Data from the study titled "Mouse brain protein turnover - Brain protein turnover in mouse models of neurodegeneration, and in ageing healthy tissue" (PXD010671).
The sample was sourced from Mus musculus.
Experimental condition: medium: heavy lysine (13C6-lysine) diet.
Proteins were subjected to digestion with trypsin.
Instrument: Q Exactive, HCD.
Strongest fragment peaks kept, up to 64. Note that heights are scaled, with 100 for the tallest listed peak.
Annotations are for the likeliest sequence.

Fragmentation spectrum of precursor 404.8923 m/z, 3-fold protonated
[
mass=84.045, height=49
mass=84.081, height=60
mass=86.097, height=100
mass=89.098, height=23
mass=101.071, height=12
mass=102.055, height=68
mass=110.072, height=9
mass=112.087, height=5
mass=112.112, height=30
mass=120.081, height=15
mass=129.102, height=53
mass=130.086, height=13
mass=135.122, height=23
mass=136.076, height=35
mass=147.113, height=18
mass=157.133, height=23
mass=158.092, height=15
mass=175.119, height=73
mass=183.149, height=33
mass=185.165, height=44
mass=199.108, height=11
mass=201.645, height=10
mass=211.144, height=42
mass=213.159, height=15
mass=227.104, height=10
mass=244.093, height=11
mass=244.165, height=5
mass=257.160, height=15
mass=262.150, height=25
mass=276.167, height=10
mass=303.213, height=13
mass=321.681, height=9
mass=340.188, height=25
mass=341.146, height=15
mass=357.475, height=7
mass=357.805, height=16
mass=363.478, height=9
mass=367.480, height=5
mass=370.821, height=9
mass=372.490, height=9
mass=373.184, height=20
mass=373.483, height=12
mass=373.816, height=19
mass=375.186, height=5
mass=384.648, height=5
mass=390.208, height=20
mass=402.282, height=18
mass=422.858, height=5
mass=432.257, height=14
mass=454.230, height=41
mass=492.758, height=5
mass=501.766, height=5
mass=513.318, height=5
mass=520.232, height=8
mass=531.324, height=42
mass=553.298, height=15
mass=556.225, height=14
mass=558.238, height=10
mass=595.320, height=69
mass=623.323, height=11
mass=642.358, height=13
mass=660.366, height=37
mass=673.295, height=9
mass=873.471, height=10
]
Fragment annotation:
175.119 y1 +R
303.213 y2 +K
402.282 y3 +V
201.645 y3^2
531.324 y4 +E
660.366 y5 +E
873.471 y7 +NV
501.766 y8^2 +E
211.144 b2 +[Delta:H(2)C(2)]-IA
340.188 b3 +E
454.230 b4 +N
553.298 b5 +V
158.092 y1-NH3
513.318 y4-H2O
257.160 y4-H2O^2
642.358 y5-H2O
321.681 y5-H2O^2
492.758 y8-H2O^2
112.112 a1
183.149 a2
244.093 int(EN)
84.045 imm. E-H2O
84.081 imm. K-NH3
86.097 imm. L/I
102.055 imm. E
112.087 imm. R-NH3
Best hit: [Delta:H(2)C(2)]-IAENVEEVKR
Match confidence: strong, 90%
Modified residues: an acetaldehyde adduct on the N-terminus
Mass error: +3.4 ppm
Intensity explained: 54%
Source protein: Syntaxin-1A (Stx1a, O35526)
Location: 47-56
Species: Mus musculus
Residues the ladder does not order: I1-A2